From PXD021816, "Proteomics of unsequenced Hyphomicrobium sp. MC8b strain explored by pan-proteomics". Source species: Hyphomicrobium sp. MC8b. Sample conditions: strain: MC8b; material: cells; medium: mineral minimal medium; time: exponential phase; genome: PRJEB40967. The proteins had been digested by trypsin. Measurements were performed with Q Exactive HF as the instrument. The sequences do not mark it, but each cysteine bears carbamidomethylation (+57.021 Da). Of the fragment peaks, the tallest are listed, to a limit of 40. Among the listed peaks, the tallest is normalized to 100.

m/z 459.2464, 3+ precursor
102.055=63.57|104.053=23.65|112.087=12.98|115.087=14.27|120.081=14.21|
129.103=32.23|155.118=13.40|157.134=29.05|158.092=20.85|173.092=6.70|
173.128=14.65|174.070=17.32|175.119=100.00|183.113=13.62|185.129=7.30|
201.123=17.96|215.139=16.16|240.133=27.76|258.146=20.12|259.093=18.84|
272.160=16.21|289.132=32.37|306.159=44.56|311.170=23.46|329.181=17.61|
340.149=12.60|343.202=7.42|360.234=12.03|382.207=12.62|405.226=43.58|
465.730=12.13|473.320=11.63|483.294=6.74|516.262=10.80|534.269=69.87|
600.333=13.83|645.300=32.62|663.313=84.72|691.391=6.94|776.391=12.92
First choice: EKSIAALEEVMR (99%)
Modified residues: none
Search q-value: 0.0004
Order not shown by the fragments: E1-K2, I4-A6
Labelled peaks: y1 175.119; y2 306.159; y3 405.226; y4 534.269; y5 663.313; y6 776.391; b2 258.146; b3(2+) 173.092; b6 600.333; y1-NH3 158.092; y2-NH3 289.132; y4-H2O 516.262; y5-H2O 645.300; b2-H2O 240.133; a1 102.055; int(IA-CO) 157.134; int(SI-CO) 173.128; int(SI-H2O) 183.113; int(IA) 185.129; int(SI) 201.123; int(EE) 259.093; int(SIA) 272.160; immonium M 104.053; immonium R-NH3 112.087